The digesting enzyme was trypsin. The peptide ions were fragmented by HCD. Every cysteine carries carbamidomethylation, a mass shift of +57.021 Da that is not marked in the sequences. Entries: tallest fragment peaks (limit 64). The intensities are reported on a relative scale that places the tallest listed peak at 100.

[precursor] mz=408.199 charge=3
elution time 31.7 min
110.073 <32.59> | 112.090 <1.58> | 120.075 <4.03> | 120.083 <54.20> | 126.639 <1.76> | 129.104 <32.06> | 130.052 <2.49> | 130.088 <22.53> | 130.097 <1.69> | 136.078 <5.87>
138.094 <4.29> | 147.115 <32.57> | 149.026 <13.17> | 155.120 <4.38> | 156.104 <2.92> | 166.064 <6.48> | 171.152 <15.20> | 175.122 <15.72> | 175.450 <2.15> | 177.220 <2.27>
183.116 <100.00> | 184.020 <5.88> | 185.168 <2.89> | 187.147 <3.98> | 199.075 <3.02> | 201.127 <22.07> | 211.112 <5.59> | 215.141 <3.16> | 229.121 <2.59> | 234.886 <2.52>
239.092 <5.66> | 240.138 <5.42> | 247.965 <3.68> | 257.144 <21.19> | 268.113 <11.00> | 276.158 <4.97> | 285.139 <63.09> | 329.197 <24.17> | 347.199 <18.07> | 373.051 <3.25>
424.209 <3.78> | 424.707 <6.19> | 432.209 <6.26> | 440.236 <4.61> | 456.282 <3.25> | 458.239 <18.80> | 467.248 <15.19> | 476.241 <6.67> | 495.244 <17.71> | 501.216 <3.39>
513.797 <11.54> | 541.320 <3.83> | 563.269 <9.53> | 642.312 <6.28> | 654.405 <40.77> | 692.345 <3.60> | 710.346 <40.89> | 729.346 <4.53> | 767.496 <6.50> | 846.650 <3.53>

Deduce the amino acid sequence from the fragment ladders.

Precursor m/z = 408.199, charge = 3+, neutral mass = 1221.575 Da.

y series (read from the C-terminus; start 19.018, water plus a proton):
y1 147.115: +128.097 = K
y2 276.158: +129.043 = E
y3 347.199: +71.041 = A
y4 476.241: +129.042 = perhaps E
y5 563.269: +87.028 = S
y6 710.346: +147.077 = F
Beyond the last y ion, up to the whole peptide (MH+): 512.24 = residues left unassigned

Combined: [gap 512.24]FS[gap 129.042]AEK. These steps give only the mass of each gap.

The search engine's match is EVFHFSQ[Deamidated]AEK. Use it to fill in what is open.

EVFH weighs 512.238, for the gap of 512.24.
Q[Deamidated] weighs 129.043, for the gap of 129.042.
The whole peptide comes to 1221.567 Da, against 1221.575 measured.

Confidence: secure, 99%
What each peak is: 110.073 (immonium H) | 120.083 (immonium F) | 129.104 (y1-H2O) | 130.088 (y1-NH3) | 147.115 (y1) | 201.127 (a2) | 211.112 (b2-H2O) | 229.121 (b2) | 276.158 (y2) | 347.199 (y3) | 424.209 (y7^2) | 432.209 (int FHF) | 476.241 (y4) | 495.244 (b4-H2O) | 501.216 (int HFSQ[Deamidated]) | 563.269 (y5) | 642.312 (b5-H2O) | 692.345 (y6-H2O) | 710.346 (y6) | 729.346 (b6-H2O)